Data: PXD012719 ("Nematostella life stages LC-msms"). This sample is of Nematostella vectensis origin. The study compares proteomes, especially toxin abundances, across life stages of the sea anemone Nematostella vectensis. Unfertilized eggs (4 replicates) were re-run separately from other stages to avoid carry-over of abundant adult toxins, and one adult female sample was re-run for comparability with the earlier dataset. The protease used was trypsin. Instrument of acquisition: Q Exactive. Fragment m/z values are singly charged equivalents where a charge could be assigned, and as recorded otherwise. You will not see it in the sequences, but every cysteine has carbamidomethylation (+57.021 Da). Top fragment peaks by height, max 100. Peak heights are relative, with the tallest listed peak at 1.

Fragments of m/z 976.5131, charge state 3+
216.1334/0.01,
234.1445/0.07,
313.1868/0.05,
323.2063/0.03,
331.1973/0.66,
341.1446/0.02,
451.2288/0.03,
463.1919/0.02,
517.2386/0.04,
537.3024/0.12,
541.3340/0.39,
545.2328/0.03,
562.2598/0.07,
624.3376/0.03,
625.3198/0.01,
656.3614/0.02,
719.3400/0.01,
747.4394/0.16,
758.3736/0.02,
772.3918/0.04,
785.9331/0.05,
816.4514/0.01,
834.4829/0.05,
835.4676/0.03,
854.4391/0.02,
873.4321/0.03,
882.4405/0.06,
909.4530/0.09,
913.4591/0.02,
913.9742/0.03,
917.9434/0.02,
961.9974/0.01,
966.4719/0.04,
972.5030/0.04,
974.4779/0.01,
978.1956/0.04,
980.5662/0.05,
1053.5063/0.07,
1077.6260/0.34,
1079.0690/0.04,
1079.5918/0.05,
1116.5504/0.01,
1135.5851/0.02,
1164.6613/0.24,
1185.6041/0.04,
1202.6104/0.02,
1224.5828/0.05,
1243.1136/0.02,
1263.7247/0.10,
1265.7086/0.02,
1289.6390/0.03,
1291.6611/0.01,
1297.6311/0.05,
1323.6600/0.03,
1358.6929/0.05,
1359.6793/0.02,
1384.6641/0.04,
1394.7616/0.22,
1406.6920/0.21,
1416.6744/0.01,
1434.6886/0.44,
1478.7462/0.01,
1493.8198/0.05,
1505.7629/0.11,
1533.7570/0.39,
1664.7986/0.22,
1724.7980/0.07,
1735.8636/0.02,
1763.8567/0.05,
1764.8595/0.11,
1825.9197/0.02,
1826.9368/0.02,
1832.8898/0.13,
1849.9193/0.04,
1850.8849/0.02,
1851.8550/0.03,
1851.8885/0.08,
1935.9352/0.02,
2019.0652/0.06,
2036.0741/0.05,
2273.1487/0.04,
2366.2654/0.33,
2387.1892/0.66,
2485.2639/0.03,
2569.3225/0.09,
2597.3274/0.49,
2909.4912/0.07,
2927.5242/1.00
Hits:
1) VGYGGQPIHGSPFHVMVSPPKVDPIPSK	near certain, 99%
Modified residues: none
Elemental formula: C135H207N35O36S
Backbone bonds with an ion: 16 of 27
Protein match: Calponin-homology (CH) domain-containing protein (NEMVEDRAFT_v1g239614, A7RNL3)
Taxon: Nematostella vectensis
Measured neutral mass: 2926.517 Da
Residues whose order the peaks leave open: V1-Q6, P7-I8, P12-F13, P20-V22, P24-I25, S27-K28
Interpreted peaks: {"p": 2927.5242, "b23": 2387.1892, "y3": 331.1973, "b25": 2597.3274, "b14": 1434.6886, "y5": 541.3340, "b15": 1533.7570, "y10": 1077.6260, "y22": 2366.2654, "y11": 1164.6613, "y13": 1394.7616, "b16": 1664.7986, "a14": 1406.6920, "b18-H2O": 1832.8898, "int PPKVD": 537.3024, "a15": 1505.7629, "y12": 1263.7247, "b9": 909.4530, "a25": 2569.3225, "y2": 234.1445, "b11": 1053.5063, "b6": 562.2598, "y19": 2019.0652, "b17++": 882.4405, "b13": 1297.6311, "y9": 980.5662, "b17": 1763.8567, "y3-H2O": 313.1868, "y14": 1493.8198, "b10": 966.4719, "b8": 772.3918, "b17-H2O++": 873.4321, "b6-NH3": 545.2328, "int PPK": 323.2063, "a17": 1735.8636, "y6": 656.3614, "b18": 1850.8849, "b15-H2O++": 758.3736, "b14-H2O": 1416.6744, "b19++": 974.4779, "y2-H2O": 216.1334}